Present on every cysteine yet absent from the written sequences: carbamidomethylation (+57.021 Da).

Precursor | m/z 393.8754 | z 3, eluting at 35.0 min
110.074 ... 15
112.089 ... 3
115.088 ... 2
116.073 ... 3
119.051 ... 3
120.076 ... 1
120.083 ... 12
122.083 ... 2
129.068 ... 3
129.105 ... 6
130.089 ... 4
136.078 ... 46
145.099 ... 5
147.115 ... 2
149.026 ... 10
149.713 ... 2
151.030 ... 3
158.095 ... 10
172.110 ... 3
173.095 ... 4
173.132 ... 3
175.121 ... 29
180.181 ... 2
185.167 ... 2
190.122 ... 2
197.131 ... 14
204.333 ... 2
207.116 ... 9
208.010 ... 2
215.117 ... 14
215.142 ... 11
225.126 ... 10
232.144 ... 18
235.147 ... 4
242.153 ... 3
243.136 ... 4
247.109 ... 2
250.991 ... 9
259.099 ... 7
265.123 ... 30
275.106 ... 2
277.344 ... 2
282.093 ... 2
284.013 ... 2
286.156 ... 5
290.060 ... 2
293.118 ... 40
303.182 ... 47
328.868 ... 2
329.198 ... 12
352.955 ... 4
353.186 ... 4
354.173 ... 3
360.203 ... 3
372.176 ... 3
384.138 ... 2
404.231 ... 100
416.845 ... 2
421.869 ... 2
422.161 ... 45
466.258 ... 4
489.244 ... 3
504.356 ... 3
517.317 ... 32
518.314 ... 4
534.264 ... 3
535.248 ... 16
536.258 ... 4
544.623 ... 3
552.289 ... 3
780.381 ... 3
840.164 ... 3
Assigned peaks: y1+ 175.121, y2+ 232.144, y3+ 303.182, y4+ 404.231, y5+ 517.317, b2+ 293.118, b3+ 422.161, b4+ 535.248, y1-NH3+ 158.095, y2-NH3+ 215.117, y3-NH3+ 286.156, b2-H2O+ 275.106, a2+ 265.123, int AG 129.068, int TA-CO 145.099, int TA 173.095, int IT-H2O 197.131, int IT 215.142, int EL-H2O 225.126, int LQ 242.153, int EL 243.136, imm R-NH3 112.089, imm Y 136.078
Peptide: YEELQITAGR
Certainty: fairly confident, 90%
Modified residues: none; Intensity explained: 72%; Cleavages seen: 8 of 9; Residues whose order the peaks leave open: Y1-E2

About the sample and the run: The biological material was derived from Homo sapiens. The digestion used trypsin. The technique used to fragment the peptides was HCD.